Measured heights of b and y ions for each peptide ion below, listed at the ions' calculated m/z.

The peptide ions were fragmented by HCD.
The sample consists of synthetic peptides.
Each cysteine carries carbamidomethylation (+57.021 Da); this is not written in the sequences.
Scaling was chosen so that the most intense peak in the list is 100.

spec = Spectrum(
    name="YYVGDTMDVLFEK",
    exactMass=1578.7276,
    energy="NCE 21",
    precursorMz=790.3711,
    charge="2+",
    ions=[
    (327.134,100,"b2"),
    (1154.540,78,"y10"),
    (1253.608,75,"y11"),
    (881.444,40,"y7"),
    (627.308,29,"y11^2+"),
    (426.202,24,"b3"),
    (982.491,14,"y8"),
    (423.224,12,"y3"),
    (708.839,12,"y12^2+"),
    (1097.518,11,"y9"),
    (536.308,9,"y4"),
    (750.403,7,"y6"),
    (598.251,6,"b5"),
    (276.155,5,"y2"),
    (483.224,5,"b4"),
    (147.113,4,"y1"),
    (635.376,4,"y5"),
    (1157.518,4,"b10"),
    (1044.434,3,"b9"),
    (1416.672,3,"y12"),
    (830.339,2,"b7"),
    (945.366,2,"b8"),
    (1304.587,1,"b11"),
    (1433.629,1,"b12")
]
)

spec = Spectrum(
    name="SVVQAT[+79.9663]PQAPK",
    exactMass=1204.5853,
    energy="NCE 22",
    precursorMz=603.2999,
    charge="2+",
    ions=[
    (510.250,100,"y9^2+"),
    (792.365,48,"y7"),
    (187.108,31,"b2"),
    (1019.492,29,"y9"),
    (244.166,27,"y2"),
    (460.716,23,"y8^2+"),
    (540.314,22,"y5"),
    (920.424,21,"y8"),
    (286.176,19,"b3"),
    (721.328,17,"y6"),
    (315.203,11,"y3"),
    (414.235,10,"b4"),
    (485.272,8,"b5"),
    (962.434,7,"b9"),
    (891.397,5,"b8"),
    (147.113,3,"y1")
]
)

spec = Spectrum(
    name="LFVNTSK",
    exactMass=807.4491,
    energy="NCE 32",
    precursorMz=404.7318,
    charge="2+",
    ions=[
    (548.304,100,"y5"),
    (695.372,68,"y6"),
    (449.235,48,"y4"),
    (335.193,42,"y3"),
    (234.145,34,"y2"),
    (261.160,19,"b2"),
    (147.113,12,"y1")
]
)

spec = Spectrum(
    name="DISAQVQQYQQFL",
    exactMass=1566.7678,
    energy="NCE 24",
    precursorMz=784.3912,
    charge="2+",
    ions=[
    (279.170,100,"y2"),
    (614.314,68,"b6"),
    (515.246,41,"b5"),
    (407.229,32,"y3"),
    (954.468,32,"y7"),
    (229.118,29,"b2"),
    (1033.495,27,"b9"),
    (1289.612,26,"b11"),
    (870.432,25,"b8"),
    (132.102,24,"y1"),
    (742.373,23,"b7"),
    (1161.553,21,"b10"),
    (316.150,19,"b3"),
    (698.351,19,"y5"),
    (535.287,13,"y4"),
    (387.187,11,"b4")
]
)

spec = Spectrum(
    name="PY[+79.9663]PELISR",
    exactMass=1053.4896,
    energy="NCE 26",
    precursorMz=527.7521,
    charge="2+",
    ions=[
    (714.414,100,"y6"),
    (341.090,67,"b2"),
    (957.444,10,"y7"),
    (488.319,6,"y4"),
    (175.119,5,"y1"),
    (793.353,5,"b6"),
    (262.151,4,"y2"),
    (375.235,4,"y3"),
    (567.185,4,"b4"),
    (680.269,4,"b5"),
    (357.711,3,"y6^2+"),
    (479.226,2,"y7^2+"),
    (617.362,1,"y5")
]
)

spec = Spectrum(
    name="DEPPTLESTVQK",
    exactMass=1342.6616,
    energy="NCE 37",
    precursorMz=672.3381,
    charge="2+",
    ions=[
    (550.303,100,"y10^2+"),
    (1002.547,62,"y9"),
    (501.777,49,"y9^2+"),
    (905.494,32,"y8"),
    (804.446,30,"y7"),
    (147.113,25,"y1"),
    (245.077,25,"b2"),
    (691.362,25,"y6"),
    (562.320,23,"y5"),
    (275.171,19,"y2"),
    (1099.599,17,"y10"),
    (475.287,8,"y4"),
    (374.240,7,"y3"),
    (342.130,1,"b3")
]
)